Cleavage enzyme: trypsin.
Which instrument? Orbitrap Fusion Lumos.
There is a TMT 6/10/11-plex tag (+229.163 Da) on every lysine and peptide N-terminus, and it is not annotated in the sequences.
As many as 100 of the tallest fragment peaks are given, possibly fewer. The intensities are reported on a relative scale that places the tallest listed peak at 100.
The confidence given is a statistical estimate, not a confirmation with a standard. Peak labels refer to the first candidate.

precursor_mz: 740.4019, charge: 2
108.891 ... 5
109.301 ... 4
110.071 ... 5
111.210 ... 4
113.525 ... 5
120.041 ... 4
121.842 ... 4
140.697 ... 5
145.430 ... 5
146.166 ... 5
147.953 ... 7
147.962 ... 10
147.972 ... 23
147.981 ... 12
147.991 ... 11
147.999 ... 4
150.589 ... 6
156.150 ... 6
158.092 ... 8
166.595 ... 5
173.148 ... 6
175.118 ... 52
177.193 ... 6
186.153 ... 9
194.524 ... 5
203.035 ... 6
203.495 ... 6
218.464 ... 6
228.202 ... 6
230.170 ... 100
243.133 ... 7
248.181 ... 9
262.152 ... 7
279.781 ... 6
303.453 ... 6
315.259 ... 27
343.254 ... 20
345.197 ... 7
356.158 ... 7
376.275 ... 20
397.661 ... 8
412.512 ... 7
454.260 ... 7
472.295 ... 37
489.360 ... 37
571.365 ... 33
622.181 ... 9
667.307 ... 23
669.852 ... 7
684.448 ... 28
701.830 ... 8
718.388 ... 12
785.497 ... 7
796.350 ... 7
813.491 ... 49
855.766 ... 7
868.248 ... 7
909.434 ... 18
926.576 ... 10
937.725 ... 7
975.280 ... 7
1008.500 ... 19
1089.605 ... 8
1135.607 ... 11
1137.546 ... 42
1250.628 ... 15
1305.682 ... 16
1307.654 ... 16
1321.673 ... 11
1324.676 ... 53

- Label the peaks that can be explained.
  y1 +R at 175.12, y5 at 667.31, y6 +E at 796.35, y7 +I at 909.43, y8 +V at 1008.50, y9 +E at 1137.55, b1 +I at 343.25, b2 +E at 472.30, b3 +V at 571.37, b4 +I at 684.45, b5 +E at 813.49, b6 +I at 926.58, b7 +M(+31.99) at 1089.61, b9 +TD at 1305.68, y1-NH3 at 158.09, a1 at 315.26, a5 at 785.50, internal IE at 243.13, intact tag at 230.17

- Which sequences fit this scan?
  IEVIEIM(+31.99)TDR, 0.90

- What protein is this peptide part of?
  RRM domain-containing protein (A0A8C0NTX2), residues 131 to 140 (other genes whose proteins hold it: 11).

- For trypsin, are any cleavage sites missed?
  Zero.

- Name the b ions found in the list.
  b1, b2, b3, b4, b5, b6, b7 and b9.

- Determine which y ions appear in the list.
  y1, y5, y6, y7, y8 and y9.